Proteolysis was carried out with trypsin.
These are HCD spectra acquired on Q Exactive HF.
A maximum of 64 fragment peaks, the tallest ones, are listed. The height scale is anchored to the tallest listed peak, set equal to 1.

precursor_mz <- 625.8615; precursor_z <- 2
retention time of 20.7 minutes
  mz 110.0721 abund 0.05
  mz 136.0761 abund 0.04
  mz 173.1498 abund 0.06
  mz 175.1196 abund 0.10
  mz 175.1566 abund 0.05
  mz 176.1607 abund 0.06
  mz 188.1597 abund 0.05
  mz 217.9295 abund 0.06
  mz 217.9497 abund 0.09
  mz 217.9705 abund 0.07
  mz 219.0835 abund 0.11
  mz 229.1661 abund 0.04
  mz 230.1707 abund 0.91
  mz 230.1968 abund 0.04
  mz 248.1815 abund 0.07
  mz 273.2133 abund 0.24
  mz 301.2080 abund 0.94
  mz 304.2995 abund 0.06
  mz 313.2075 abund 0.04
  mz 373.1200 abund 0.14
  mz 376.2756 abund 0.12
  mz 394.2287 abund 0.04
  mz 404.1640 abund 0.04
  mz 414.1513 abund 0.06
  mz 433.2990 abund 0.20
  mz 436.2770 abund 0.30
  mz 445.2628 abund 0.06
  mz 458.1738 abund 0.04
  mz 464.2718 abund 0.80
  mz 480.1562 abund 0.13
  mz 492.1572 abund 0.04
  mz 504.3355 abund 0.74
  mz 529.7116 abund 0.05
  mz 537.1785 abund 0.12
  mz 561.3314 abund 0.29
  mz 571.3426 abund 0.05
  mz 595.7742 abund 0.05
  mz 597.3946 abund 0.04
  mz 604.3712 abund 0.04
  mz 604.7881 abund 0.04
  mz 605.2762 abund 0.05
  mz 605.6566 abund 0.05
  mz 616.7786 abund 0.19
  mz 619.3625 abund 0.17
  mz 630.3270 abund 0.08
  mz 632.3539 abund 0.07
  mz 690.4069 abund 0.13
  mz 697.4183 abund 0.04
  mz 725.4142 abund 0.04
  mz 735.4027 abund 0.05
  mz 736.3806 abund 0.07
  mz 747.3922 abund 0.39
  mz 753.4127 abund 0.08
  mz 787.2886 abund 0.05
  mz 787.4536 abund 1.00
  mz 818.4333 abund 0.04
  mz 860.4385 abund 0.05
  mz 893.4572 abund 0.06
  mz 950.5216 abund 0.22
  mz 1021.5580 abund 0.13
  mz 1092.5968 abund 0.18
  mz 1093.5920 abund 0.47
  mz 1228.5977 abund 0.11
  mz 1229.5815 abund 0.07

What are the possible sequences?
[TMT6plex]-AYPADAGK[TMT6plex]
Certainty: near certain, 99%
Lower-ranked matches: n/a

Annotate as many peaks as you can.
- y6, 787.45
- b1, 301.21
- tag ion, 230.17
- b2, 464.27
- y3, 504.34
- b5, 747.39
- a2, 436.28
- b3, 561.33
- a1, 273.21
- y7, 950.52
- y2, 433.30
- y4, 619.36
- y5, 690.41
- y1, 376.28
- b4, 632.35
- a4, 604.37
- imm(Y), 136.08
- y6^2, 394.23
- b6, 818.43

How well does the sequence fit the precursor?
Calculated m/z 625.8609 implies an error of +1.0 ppm.

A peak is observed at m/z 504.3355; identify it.
Peak at m/z 504.3355, assigned y3: the last 3 residues (AGK), charge 1+.

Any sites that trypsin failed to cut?
It has none.